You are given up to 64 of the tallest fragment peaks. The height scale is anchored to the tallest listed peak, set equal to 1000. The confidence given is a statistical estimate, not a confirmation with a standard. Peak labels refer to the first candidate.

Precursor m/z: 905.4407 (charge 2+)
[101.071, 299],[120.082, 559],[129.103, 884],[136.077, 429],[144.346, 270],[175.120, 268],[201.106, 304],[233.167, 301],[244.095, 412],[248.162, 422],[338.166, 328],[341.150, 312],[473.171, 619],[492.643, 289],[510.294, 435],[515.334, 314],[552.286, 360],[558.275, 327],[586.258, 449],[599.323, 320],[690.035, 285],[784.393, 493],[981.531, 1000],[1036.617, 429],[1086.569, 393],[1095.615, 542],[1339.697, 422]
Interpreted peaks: 248.162 y2 +TK | 510.294 y4 +YV | 981.531 y9 | 244.095 b2 +NE | 341.150 b3 +P | 129.103 y1-H2O | 473.171 int. EPMD | 586.258 int. PMDEI | 136.077 immonium Y
Suggested sequence: NEPMDEIAEASIYVTK
Conf.: 90%
Theoretical neutral mass: 1808.8502 Da; Error: +9.2 ppm; Backbone bonds with an ion: 5 of 15; Protein's organism: Acididesulfobacillus acetoxydans; Precursor neutral mass: 1808.867 Da; Residues whose order the peaks leave open: N1-E2, M4-I7, A8-I12, Y13-V14, T15-K16

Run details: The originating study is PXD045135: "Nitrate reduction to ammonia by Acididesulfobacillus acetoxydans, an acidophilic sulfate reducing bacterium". The origin of the sample is Acididesulfobacillus acetoxydans. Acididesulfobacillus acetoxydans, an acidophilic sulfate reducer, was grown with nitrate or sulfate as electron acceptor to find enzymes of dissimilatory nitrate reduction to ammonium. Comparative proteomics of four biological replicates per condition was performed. Sample conditions: strain: DSM 29876; material: cells; medium: anoxic basal medium with glycerol and yeast extract; time: mid-exponential phase; treatment: nitrate as electron acceptor (20 mM nitrate). Peptides were produced with trypsin as the protease. Spectra were recorded on Orbitrap Exploris 480 using HCD fragmentation.